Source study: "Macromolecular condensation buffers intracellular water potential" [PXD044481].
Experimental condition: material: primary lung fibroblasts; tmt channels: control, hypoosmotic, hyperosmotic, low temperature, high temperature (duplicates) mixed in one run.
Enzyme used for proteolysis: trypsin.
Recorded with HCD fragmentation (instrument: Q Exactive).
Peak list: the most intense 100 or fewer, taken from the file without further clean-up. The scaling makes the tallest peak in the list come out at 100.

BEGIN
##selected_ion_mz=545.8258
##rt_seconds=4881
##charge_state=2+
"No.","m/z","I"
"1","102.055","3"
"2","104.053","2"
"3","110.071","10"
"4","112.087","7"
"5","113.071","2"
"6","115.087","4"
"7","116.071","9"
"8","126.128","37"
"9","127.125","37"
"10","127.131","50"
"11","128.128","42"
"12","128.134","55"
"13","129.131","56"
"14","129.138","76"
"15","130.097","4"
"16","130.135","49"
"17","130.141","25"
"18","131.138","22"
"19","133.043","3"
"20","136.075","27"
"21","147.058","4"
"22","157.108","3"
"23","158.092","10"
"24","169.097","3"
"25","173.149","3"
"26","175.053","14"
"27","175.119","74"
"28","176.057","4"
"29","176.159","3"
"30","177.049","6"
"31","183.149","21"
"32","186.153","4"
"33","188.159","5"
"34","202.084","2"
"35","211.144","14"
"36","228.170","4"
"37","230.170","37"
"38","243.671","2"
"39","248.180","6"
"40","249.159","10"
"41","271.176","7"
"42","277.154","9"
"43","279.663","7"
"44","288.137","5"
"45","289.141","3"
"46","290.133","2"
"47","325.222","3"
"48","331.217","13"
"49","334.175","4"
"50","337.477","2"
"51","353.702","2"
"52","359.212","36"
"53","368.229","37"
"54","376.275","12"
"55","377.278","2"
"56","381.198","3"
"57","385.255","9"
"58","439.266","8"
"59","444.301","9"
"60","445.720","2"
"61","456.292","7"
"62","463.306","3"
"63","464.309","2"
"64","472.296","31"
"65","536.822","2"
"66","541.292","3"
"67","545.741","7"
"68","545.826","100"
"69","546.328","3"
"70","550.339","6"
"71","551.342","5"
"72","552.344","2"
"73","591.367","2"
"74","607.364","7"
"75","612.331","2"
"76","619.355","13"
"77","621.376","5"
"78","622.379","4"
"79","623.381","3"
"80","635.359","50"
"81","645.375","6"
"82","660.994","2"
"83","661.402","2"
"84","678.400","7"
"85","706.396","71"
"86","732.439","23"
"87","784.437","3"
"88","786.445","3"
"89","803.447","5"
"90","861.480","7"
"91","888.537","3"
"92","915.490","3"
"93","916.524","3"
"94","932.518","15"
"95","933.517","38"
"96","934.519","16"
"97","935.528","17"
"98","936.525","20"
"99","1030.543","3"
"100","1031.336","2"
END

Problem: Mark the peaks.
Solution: Imm-E = 102.06 | Imm-R-NH3 = 112.09 | reporter ion = 126.13 | reporter ion = 127.13 | reporter ion = 127.13 | reporter ion = 128.13 | reporter ion = 128.13 | reporter ion = 129.13 | reporter ion = 129.14 | reporter ion = 130.14 | reporter ion = 130.14 | reporter ion = 131.14 | Imm-Y = 136.08 | y(1)-H2O = 157.11 | y(1)-NH3 = 158.09 | internal AP = 169.10 | y(1) = 175.12 | internal PI-CO = 183.15 | internal PI = 211.14 | cleaved tag = 230.17 | internal IY-CO = 249.16 | y(2)-NH3 = 271.18 | internal IY = 277.15 | a(1) = 331.22 | b(1) = 359.21 | y(3)-NH3 = 368.23 | y(3) = 385.26 | y(4)-NH3 = 439.27 | a(2) = 444.30 | y(4) = 456.29 | b(2) = 472.30 | prec-H2O^2 = 536.82 | prec^2 = 545.83 | prec^2 M+1 = 546.33 | a(3) = 607.36 | y(5) = 619.36 | b(3) = 635.36 | a(4) = 678.40 | b(4) = 706.40 | y(6) = 732.44 | b(5) = 803.45 | a(6) = 888.54 | b(6) = 916.52

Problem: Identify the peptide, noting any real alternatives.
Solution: (tmt)-EIYAPIR
Conf.: 99%
Other contenders: none close

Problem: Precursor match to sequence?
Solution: Calculated m/z 545.8265 implies an error of -1.4 ppm.